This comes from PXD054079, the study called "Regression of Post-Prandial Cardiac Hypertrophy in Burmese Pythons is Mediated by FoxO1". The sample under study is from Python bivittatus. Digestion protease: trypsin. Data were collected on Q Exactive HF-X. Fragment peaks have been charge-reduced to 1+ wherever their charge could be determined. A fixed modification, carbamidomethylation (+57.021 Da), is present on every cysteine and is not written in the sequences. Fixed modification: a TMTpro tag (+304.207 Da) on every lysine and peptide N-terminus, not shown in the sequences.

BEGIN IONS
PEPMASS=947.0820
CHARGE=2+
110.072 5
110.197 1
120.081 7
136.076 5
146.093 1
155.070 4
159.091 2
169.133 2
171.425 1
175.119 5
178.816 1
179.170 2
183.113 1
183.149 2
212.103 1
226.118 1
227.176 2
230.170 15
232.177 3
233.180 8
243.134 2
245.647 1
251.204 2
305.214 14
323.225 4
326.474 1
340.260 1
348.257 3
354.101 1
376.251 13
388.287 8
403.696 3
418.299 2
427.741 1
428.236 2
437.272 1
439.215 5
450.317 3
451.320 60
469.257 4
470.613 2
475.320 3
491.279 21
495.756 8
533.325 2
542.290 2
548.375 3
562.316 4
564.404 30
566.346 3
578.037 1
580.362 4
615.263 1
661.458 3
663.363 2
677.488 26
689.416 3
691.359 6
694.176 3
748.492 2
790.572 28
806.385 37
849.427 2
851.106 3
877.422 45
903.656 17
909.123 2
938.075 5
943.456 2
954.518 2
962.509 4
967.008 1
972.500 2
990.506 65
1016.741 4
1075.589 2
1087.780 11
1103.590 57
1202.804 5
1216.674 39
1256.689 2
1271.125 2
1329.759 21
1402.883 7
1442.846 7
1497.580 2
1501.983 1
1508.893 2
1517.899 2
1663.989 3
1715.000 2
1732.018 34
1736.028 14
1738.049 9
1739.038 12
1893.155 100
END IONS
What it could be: {"ADAEDAIILLLK": "confident"}
Modifications: only the fixed ones
Elemental formula: C74[13C]14H151N15[15N]4O25
Monoisotopic mass: 1892.1480 Da
Precursor mass error: +0.8 ppm
Source protein: Tetratricopeptide repeat protein 19, mitochondrial (TTC19, A0A9F2R3G4)
Position in protein: 86-97
Organism: Python bivittatus
Observed mass: 1892.149 Da
Stretches of unproven order: none
Assigned peaks:
precursor 1893.155
b7 990.506
y1 451.320
b8 1103.590
b6 877.422
b9 1216.674
b5 806.385
y2 564.404
y4 790.572
y3 677.488
b10 1329.759
b2 491.279
y5 903.656
whole tag 305.214
b1 376.251
y7 1087.780
b11 1442.846
y10 1402.883
b4 691.359
y8 1202.804
precursor-H2O 2+ 938.075
y6 1016.741
b3 562.316
a7 962.509
a1 348.257
a4 663.363
internal II 227.176
b7-H2O 972.500
y11 1517.899
a6 849.427
a8 1075.589
internal IIL 340.260